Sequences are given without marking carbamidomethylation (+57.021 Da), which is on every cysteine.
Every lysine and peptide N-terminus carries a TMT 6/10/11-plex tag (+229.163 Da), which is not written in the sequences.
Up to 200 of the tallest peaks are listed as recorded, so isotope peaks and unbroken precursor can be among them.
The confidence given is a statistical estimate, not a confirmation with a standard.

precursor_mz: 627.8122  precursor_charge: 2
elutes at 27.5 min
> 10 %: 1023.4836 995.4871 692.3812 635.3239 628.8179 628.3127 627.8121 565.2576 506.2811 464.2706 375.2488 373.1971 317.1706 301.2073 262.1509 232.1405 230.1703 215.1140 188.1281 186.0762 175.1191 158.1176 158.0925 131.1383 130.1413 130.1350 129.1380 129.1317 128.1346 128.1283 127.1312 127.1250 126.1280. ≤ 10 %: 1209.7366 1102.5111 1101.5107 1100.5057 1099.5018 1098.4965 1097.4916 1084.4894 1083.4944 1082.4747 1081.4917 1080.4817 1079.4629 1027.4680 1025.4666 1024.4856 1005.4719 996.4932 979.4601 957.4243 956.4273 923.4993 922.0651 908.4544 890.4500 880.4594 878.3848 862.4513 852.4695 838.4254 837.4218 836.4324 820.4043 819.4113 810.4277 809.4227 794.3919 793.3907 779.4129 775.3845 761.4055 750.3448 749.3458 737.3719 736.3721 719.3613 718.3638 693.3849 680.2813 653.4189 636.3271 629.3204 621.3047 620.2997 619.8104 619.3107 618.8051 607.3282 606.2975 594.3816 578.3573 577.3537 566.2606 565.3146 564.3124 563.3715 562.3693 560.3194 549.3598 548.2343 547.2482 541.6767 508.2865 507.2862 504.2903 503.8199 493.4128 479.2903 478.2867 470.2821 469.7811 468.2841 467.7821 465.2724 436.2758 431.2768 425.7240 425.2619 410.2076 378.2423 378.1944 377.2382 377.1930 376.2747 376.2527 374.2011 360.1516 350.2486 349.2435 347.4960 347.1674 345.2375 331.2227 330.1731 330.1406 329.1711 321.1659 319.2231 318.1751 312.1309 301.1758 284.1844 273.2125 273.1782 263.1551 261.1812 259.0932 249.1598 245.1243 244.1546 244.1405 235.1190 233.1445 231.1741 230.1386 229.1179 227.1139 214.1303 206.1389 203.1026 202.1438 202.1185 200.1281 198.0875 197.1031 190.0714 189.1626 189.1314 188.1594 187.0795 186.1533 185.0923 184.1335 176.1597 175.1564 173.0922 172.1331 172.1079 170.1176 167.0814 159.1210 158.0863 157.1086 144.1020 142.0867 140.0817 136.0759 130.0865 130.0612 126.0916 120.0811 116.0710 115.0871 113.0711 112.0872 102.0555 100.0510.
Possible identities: not identified

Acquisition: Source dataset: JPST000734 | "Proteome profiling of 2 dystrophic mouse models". Sample: Mus musculus. Recorded for this sample: strain: C57BL/6 background; material: tibialis anterior muscle; health: mixed: healthy and Duchenne muscular dystrophy models; time: 16 weeks of age; multiplexed genotypes: wild type, mdx, mdx52 (3 mice each); fraction: IEF fraction 19. Peptides were generated by digestion with trypsin. Acquisition details: instrument Q Exactive, fragmentation HCD.